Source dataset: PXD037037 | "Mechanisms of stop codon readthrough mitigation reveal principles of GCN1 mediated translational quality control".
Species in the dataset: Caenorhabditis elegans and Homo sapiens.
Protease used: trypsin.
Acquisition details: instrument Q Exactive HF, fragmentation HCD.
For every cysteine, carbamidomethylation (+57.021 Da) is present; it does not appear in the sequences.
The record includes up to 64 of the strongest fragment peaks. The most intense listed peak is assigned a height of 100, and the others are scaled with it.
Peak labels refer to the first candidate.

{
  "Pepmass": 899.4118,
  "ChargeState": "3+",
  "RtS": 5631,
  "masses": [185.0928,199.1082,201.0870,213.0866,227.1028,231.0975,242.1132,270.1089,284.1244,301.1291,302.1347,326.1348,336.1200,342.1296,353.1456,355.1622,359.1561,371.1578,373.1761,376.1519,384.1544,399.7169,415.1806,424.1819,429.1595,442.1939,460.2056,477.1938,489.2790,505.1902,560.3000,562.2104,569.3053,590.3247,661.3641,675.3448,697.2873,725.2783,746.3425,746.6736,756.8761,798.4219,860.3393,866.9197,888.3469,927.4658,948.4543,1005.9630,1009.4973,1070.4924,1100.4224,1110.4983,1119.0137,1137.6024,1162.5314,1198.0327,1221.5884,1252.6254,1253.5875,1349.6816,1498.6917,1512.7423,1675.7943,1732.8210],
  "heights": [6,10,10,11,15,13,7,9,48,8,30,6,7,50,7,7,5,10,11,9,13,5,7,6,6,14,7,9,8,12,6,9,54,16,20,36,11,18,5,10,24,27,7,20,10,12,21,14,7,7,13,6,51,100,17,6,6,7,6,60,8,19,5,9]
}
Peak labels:
internal-SP: 185.0928
internal-PE-CO: 199.1082
internal-EA: 201.0870
internal-PD: 213.0866
internal-PE: 227.1028
internal-TE: 231.0975
b3-H2O: 284.1244
b3: 302.1347
internal-DYG: 336.1200
internal-PED: 342.1296
b4-H2O: 355.1622
b4: 373.1761
internal-YPD: 376.1519
internal-YGY: 384.1544
y7^2+: 399.7169
internal-SPED: 429.1595
b5-H2O: 442.1939
b5: 460.2056
y4: 489.2790
internal-PEDY: 505.1902
y10-H2O^2+: 560.3000
y10^2+: 569.3053
y5: 590.3247
y6: 661.3641
y12^2+: 675.3448
internal-PEDYGY: 725.2783
y13^2+: 756.8761
y7: 798.4219
y15^2+: 866.9197
y8: 927.4658
y16^2+: 948.4543
y17^2+: 1005.9630
y18^2+: 1070.4924
y19-NH3^2+: 1110.4983
y19^2+: 1119.0137
y10: 1137.6024
y20^2+: 1162.5314
y11: 1252.6254
y12: 1349.6816
y13: 1512.7423
y14: 1675.7943
y15: 1732.8210
Interpretation: ATEASPEDYGYYPDPLEHATGREK
Estimated probability: 99%
Modifications: none | Elemental formula: C118H170N30O43 | Monoisotopic mass: 2695.2038 Da | Precursor error: +3.6 ppm | Intensity explained: 83% | Bond coverage: 17 of 23 | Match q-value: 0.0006 | Protein match: COX5B-domain-containing protein (cox-5b, P90849) | Location: 28-51 | Organism: Caenorhabditis elegans | Specificity: one end was not made by the enzyme